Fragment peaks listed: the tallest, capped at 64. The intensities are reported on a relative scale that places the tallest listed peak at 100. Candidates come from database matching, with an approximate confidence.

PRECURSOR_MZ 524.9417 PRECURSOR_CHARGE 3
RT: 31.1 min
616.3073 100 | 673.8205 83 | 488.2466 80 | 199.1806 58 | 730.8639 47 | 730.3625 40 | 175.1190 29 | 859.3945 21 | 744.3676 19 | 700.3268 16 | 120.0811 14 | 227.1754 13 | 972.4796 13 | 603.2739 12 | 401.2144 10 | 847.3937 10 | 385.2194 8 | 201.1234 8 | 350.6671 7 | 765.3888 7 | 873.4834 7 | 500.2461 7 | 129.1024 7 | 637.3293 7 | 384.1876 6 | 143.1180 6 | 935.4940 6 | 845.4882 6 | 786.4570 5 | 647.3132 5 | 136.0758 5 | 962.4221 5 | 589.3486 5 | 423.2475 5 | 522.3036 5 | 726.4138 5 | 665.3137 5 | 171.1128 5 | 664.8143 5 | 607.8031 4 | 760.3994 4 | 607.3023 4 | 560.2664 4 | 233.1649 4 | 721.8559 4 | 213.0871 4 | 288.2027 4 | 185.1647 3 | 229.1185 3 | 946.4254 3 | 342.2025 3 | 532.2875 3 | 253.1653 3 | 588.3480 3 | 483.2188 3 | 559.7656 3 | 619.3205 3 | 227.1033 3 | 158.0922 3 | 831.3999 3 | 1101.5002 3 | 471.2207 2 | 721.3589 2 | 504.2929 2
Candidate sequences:
1) ILDIRDFPDSPER	near certain
Mods: none
Calculated monoisotopic mass: 1571.7944 Da
Precursor mass error: +5.7 ppm
Cleavages seen: 11 of 12
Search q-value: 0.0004
Source protein: Homoserine dehydrogenase (Cthe_1376, A3DF79)
Position in protein: 40-52
Precursor neutral mass: 1571.803 Da
Peak identities: {"120.08": "F immonium", "158.09": "y1-NH3", "175.12": "y1", "199.18": "a2", "201.12": "int(LD-CO)", "213.09": "int(PD)", "227.10": "int(PE)", "227.18": "b2", "229.12": "int(LD)", "342.20": "b3", "350.67": "y6++", "384.19": "y3-NH3", "385.22": "int(DIR)", "401.21": "y3", "471.22": "y4-NH3", "488.25": "y4", "500.25": "int(DIRD)", "532.29": "int(IRDF)", "559.77": "y9++", "603.27": "y5", "607.30": "y10-H2O++", "607.80": "y10-H2O++ iso1", "616.31": "y10++", "664.81": "y11-H2O++", "665.31": "y11-NH3++", "673.82": "y11++", "700.33": "y6", "721.36": "y12-H2O++", "721.86": "y12-NH3++", "726.41": "b6", "730.36": "y12++", "730.86": "y12++ iso1", "845.49": "a7", "847.39": "y7", "873.48": "b7", "962.42": "y8", "1101.50": "y9-NH3"}

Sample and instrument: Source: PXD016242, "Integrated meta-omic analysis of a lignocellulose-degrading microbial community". Sample conditions: organism: SEM1b microbial consortium (Ruminiclostridium thermocellum, Coprothermobacter proteolyticus, Methanothermobacter thermautotrophicus and others); material: cells from culture; medium: spruce cellulose medium; time: 38 h. Digestion was done with trypsin. MS instrument: Q Exactive | fragmentation: HCD.